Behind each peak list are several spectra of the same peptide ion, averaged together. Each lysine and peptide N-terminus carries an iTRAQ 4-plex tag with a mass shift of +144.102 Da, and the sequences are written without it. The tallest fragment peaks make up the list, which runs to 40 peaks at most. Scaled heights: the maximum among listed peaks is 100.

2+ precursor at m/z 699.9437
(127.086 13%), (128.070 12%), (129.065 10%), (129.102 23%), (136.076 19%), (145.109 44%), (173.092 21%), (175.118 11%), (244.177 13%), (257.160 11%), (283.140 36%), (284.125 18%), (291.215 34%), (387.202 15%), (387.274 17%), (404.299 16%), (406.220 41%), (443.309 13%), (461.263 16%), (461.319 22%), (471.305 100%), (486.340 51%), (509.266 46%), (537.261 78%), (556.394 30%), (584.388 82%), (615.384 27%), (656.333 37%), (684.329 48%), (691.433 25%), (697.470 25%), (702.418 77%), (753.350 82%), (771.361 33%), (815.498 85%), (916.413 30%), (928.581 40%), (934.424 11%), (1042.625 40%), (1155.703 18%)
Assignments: 145.109 = whole tag, 175.118 = y1, 244.177 = b1, 387.274 = y3, 443.309 = a3, 471.305 = b3, 486.340 = y4, 556.394 = a4, 584.388 = b4, 615.384 = y5, 691.433 = precursor-NH3++, 697.470 = b5, 702.418 = y6, 815.498 = y7, 928.581 = y8, 1042.625 = y9, 1155.703 = y10
Putative peptide: VLNLLSEVVIR
Assignment confidence: high
Mods: only the fixed ones; Formula: C61[13C]3H115N16[15N]O17; Cleavages seen: 9 of 10; Residues the ladder does not order: V9-I10

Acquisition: The sample was prepared from Plasmodium falciparum. MS2 fragmentation method: HCD.